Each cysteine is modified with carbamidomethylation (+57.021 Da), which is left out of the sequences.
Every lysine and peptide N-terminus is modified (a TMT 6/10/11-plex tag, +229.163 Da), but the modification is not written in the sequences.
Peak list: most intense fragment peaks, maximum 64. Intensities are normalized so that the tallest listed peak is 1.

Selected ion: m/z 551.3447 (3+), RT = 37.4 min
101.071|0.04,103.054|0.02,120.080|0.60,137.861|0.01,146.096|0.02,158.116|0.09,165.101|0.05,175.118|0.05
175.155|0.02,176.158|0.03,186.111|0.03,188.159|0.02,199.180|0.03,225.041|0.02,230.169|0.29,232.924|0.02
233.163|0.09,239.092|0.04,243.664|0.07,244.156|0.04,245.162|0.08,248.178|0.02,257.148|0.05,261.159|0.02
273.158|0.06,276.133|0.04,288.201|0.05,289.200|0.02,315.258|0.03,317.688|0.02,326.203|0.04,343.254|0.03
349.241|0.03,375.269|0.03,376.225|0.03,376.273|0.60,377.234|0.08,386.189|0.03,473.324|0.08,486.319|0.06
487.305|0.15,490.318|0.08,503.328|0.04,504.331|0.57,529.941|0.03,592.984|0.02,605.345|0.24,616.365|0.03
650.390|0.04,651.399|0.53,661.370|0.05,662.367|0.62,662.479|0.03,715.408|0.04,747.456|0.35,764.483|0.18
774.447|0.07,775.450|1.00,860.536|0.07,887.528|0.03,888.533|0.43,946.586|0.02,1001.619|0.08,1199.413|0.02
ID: FLDGLILFQK 99%
PTMs: only the fixed ones; Molecular formula: C75[13C]8H132N14[15N]2O18; Theoretical neutral mass: 1651.0115 Da; Share of listed intensity explained: 81%; Bonds covered: 9 of 9; Precursor neutral mass: 1651.012 Da
Assignments: y1+ 376.273 | y2+ 504.331 | y3+ 651.399 | y3++ 326.203 | y4+ 764.483 | b1+ 377.234 | b2+ 490.318 | b3+ 605.345 | b4+ 662.367 | b5+ 775.450 | b6+ 888.533 | b7+ 1001.619 | y2-H2O+ 486.319 | y2-NH3+ 487.305 | y2-NH3++ 244.156 | y3-NH3++ 317.688 | y4-NH3+ 747.456 | y5-NH3+ 860.536 | a1+ 349.241 | internal-LF-CO 233.163 | internal-LF 261.159 | internal-FQ 276.133 | immonium Q 101.071 | immonium F 120.080 | whole tag 230.169

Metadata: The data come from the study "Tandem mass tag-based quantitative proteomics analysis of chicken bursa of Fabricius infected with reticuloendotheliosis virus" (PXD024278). Organism: Gallus gallus. The study examines how reticuloendotheliosis virus infection changes the proteome of the chicken bursa of Fabricius over time. Uninfected control chickens were compared with chickens 7, 14, 21 and 28 days after intraperitoneal infection, three chickens per group, using TMT labelling with all groups pooled in each multiplexed set. Sample details: strain: specific-pathogen-free chicken; material: bursa of Fabricius; fraction: 5. For digestion, trypsin was used. Spectra from Q Exactive Plus, fragmentation method HCD.